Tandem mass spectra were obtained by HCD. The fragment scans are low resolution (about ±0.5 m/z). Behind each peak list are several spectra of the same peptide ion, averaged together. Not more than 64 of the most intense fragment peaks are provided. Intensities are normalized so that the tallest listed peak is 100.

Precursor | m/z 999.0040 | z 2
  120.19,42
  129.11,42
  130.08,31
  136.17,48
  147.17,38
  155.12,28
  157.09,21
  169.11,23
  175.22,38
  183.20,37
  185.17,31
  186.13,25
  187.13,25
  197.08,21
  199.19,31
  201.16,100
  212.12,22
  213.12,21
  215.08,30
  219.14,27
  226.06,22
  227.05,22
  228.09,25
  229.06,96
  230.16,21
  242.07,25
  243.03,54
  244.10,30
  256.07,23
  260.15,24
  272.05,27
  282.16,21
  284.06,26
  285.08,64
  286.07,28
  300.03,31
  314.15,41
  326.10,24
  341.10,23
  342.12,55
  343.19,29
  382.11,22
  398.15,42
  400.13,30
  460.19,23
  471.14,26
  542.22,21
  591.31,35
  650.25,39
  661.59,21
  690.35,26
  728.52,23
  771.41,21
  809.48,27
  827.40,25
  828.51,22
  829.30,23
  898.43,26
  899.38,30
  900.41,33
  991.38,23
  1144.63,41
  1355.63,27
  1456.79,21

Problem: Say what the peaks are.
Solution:
* 129.11 = y1-H2O
* 147.17 = y1
* 201.16 = a2
* 229.06 = b2
* 242.07 = y2-H2O
* 260.15 = y2
* 314.15 = a3
* 342.12 = b3
* 460.19 = y4
* 471.14 = b4
* 542.22 = b5
* 591.31 = y5
* 690.35 = y6
* 728.52 = y14++
* 809.48 = y7-H2O
* 827.40 = y7
* 898.43 = y8

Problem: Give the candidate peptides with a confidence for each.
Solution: DIIEATGNDAVAHVMAELK
Est. probability: 0.99

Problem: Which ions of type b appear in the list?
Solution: b2, b3, b4 and b5.

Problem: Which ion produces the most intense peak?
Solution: What appears at m/z 201.16 is a2, namely the first 2 residues (DI), charge 1+, minus CO.

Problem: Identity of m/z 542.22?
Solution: The ion b5 accounts for m/z 542.22: the first 5 residues (DIIEA), charge 1+.

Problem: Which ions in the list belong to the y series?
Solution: y1, y2, y4, y5, y6, y7, y8 and y14.